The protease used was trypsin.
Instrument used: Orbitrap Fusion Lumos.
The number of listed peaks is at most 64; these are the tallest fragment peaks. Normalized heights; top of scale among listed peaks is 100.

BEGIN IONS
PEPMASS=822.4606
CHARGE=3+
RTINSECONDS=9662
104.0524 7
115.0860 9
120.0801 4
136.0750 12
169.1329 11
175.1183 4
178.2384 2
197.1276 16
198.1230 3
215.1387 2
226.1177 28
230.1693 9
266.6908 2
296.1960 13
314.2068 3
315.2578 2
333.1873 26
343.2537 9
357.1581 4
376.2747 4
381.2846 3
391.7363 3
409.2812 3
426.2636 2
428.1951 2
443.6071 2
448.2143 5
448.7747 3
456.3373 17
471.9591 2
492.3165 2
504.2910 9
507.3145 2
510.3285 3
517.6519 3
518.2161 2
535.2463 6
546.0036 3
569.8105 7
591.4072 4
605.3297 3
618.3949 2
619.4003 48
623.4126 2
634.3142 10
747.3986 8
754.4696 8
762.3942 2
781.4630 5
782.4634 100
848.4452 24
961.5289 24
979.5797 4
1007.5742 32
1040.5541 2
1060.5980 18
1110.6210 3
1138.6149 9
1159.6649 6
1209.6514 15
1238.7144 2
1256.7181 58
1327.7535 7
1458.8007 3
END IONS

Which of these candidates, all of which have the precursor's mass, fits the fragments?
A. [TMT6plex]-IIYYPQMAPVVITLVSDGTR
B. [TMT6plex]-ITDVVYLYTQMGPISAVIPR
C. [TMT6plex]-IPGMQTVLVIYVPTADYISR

Result: A, [TMT6plex]-IIYYPQMAPVVITLVSDGTR.

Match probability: 99%
Peak labels:
104.0524 immonium M
136.0750 immonium Y
169.1329 internal PV-CO
175.1183 y1
197.1276 internal PV
198.1230 internal PQ-CO
215.1387 internal IT
226.1177 internal PQ
230.1693 intact tag
296.1960 internal PVV
314.2068 internal VIT
315.2578 a1
333.1873 y3
343.2537 b1
357.1581 internal PQM
409.2812 internal PVVI
428.1951 internal PQMA
448.2143 y4
456.3373 b2
510.3285 internal PVVIT
518.2161 y5-NH3
535.2463 y5
591.4072 a3
619.4003 b3
623.4126 internal PVVITL
634.3142 y6
747.3986 y7
754.4696 a4
782.4634 b4
848.4452 y8
961.5289 y9
979.5797 a6
1007.5742 b6
1060.5980 y10
1110.6210 a7
1138.6149 b7
1159.6649 y11
1209.6514 b8
1238.7144 y12-H2O
1256.7181 y12
1327.7535 y13
1458.8007 y14